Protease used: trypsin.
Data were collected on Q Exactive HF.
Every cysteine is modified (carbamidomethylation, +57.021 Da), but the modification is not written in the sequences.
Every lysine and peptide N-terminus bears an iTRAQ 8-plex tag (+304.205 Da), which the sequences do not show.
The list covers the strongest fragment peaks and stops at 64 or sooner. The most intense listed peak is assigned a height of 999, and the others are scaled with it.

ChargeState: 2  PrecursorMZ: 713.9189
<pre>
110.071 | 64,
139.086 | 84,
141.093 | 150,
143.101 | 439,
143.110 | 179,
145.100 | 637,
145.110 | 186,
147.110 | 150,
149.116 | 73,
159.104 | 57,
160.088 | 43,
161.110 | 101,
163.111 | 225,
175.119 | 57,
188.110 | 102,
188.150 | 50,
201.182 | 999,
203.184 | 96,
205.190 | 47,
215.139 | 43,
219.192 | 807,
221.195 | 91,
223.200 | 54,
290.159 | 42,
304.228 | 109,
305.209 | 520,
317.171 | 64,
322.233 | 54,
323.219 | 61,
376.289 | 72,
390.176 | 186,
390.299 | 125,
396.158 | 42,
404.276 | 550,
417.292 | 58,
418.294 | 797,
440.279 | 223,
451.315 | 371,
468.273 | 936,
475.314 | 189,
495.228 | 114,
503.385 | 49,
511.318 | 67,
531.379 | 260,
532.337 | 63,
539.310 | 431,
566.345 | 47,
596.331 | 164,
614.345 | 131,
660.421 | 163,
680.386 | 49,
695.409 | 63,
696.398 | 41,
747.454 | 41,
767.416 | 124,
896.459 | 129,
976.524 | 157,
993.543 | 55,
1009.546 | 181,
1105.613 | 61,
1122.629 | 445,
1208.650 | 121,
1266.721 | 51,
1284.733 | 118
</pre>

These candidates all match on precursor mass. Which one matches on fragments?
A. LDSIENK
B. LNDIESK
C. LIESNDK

C fits best. Tally of matched b and y ions: 4 for A, 5 for B and 11 for C.

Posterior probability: 99%
Labelled peaks: 418.29 [b1], 451.32 [y1], 531.38 [b2], 1009.55 [y6], 660.42 [b3], 976.52 [b6], 896.46 [y5], 390.30 [a1], 767.42 [y4], 680.39 [y3], 503.39 [a2], 566.35 [y2], 747.45 [b4]